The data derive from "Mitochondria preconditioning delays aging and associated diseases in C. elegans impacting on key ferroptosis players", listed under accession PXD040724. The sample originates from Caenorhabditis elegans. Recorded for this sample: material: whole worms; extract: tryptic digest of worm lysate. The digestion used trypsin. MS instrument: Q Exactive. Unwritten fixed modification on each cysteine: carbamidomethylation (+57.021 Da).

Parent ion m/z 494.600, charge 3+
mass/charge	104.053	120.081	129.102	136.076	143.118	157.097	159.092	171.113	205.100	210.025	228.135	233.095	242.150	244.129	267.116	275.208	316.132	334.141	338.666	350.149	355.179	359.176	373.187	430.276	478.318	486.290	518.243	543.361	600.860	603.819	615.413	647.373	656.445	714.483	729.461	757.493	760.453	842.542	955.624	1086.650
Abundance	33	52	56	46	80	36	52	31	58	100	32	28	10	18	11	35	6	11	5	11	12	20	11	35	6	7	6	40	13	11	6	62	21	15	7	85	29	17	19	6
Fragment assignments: 275.208 = y2 +KK, 647.373 = y6, 760.453 = y7 +L, 242.150 = b2 +QL, 373.187 = b3 +M, 129.102 = y1-H2O, 486.290 = y4-NH3, 355.179 = b3-H2O, 518.243 = b4-H2O, 104.053 = imm. M, 136.076 = imm. Y, 159.092 = imm. W
Peptide matches:
* QLMYWLGSLDKK (prob. 90%)
PTMs: none; Chemical formula: C69H108N16O18S; Calculated monoisotopic mass: 1480.7748 Da; Explained intensity: 32%; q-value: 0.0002; From protein: Microsomal triglyceride transfer protein homolog (dsc-4, G5ECG7); Species: Caenorhabditis elegans